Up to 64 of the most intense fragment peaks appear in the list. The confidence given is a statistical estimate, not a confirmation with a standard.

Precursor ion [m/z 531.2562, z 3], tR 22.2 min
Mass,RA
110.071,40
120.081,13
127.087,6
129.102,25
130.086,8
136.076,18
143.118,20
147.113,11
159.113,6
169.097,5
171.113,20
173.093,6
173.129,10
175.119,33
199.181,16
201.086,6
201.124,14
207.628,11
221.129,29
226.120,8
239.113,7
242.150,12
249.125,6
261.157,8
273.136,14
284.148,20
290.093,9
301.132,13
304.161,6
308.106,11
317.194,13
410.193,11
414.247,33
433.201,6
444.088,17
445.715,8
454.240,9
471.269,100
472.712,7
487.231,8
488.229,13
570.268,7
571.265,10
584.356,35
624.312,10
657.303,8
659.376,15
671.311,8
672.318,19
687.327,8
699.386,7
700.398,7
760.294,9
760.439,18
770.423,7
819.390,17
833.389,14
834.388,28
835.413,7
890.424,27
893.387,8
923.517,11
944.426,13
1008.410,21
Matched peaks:
110.07  immonium H
120.08  immonium F
143.12  IG-CO internal
169.10  PA internal
171.11  IG internal
175.12  y1+
207.63  y4++
221.13  a2+
226.12  GPA internal
239.11  TH internal
249.13  b2+
317.19  y3+
414.25  y4+
454.24  y5-NH3+
471.27  y5+
487.23  b4+
584.36  y6+
657.30  b6-H2O+
672.32  y13++
699.39  y7+
770.42  y8+
893.39  b8+
1008.41  b9+
Likeliest peptide: TFTHSTM[Oxidation]ADIGPAAR
Chance of being right: 99%
Modified residues: oxidation on M7
Elemental formula: C67H106N20O23S
Monoisotopic mass: 1590.7460 Da
Mass error: +0.5 ppm
Explained intensity: 49%
Order taken from the database: T1-F2, T3-H4, S5-M7

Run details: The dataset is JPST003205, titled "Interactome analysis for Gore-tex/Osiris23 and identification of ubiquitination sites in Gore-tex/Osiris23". Sample origin: Drosophila melanogaster. Enzymatic digestion was performed using trypsin.